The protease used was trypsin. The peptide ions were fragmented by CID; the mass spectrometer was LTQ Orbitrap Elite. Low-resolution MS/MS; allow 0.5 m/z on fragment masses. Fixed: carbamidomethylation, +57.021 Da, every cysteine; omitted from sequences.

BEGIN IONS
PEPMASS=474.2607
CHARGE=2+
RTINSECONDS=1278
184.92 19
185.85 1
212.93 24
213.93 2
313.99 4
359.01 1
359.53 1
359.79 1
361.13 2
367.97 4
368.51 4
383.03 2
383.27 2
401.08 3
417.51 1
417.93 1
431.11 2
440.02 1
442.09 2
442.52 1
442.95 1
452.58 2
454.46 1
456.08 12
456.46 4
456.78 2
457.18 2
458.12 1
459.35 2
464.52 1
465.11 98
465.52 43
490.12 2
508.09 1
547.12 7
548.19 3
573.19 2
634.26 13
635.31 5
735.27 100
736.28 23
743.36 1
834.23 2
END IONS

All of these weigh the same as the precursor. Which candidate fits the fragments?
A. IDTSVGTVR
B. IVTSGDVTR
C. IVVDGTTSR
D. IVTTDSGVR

Final answer: B, IVTSGDVTR.

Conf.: near certain, 99%
Assignments:
a2	184.92
b2	212.93
b3	313.99
y7++	367.97
b4	401.08
p-H2O++	465.11
y4	490.12
y5	547.12
y5 iso1	548.19
y6	634.26
y6 iso1	635.31
y7	735.27
y7 iso1	736.28